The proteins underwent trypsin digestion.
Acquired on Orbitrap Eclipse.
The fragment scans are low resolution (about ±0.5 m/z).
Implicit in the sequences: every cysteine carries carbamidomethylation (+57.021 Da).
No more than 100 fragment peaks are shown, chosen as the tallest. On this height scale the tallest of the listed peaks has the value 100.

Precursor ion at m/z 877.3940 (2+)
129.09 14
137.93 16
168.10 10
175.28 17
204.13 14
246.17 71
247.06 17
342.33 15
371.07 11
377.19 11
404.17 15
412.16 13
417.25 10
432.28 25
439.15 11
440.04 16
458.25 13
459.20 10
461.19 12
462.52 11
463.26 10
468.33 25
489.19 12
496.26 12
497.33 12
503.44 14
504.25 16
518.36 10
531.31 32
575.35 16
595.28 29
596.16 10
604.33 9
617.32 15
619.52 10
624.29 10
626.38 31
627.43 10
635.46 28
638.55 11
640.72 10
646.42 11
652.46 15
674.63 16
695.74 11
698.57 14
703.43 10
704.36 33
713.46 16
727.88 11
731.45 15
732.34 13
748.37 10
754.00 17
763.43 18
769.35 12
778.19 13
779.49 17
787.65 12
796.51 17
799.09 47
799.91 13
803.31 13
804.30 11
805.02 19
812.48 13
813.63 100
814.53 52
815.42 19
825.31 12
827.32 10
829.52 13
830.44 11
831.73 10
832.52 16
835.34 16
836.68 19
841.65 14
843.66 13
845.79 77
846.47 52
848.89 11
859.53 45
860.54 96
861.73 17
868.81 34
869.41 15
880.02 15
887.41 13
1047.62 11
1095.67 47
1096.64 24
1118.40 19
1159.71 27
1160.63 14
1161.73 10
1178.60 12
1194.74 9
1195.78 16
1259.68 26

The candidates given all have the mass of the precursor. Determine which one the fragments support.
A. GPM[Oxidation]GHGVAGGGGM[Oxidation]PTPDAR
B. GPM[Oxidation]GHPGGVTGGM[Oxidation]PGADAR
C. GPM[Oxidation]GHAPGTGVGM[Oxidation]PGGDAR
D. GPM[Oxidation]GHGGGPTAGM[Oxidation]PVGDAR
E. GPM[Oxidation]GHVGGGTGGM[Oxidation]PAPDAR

GPM[Oxidation]GHVGGGTGGM[Oxidation]PAPDAR, listed as E.

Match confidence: confident, 99%
Peak annotations: 175.28: y1; 246.17: y2; 458.25: y4; 496.26: b5; 595.28: b6; 596.16: b6 iso1; 624.29: a7; 626.38: y6; 627.43: y6 iso1; 652.46: b7; 698.57: y15++; 748.37: b9-H2O; 868.81: prec-H2O++; 887.41: y9; 1159.71: y13; 1160.63: y13 iso1